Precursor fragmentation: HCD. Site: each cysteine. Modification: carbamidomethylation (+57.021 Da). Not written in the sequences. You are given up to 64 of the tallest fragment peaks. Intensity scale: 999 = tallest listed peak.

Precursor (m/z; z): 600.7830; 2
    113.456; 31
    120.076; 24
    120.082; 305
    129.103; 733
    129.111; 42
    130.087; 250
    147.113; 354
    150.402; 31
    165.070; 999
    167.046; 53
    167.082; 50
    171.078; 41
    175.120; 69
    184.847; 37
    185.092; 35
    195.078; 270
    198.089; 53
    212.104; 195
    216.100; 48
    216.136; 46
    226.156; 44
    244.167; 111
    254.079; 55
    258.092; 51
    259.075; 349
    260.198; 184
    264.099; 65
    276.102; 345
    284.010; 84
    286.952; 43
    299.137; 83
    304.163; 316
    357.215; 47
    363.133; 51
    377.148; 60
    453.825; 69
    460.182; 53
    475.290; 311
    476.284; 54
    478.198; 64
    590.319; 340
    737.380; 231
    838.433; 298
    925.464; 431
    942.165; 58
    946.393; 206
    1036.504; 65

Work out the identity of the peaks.
147.113 [y1], 260.198 [y2], 475.290 [y4], 590.319 [y5], 737.380 [y6], 838.433 [y7], 925.464 [y8], 276.102 [b2], 363.133 [b3], 129.103 [y1-H2O], 130.087 [y1-NH3], 1036.504 [y9-NH3], 212.104 [b2-CH4SO], 258.092 [b2-H2O], 259.075 [b2-NH3], 299.137 [b3-CH4SO], 198.089 [internal-QS-H2O], 216.100 [internal-QS], 377.148 [internal-FDN], 478.198 [internal-TFDN], 120.082 [immonium F]

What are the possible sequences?
M[Oxidation]QSTFDNTIK
Probability: 99%

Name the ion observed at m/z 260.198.
Ion: y2. m/z: 260.198. Corresponds to the last 2 residues (IK), charge 1+.

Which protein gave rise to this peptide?
UDP-glucuronosyltransferase 3A1 (UGT3A1, Q6NUS8), residues 217 to 226; number of other genes with the same peptide: 1.

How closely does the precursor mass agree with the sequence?
Error +1.8 ppm vs. calculated m/z 600.7819.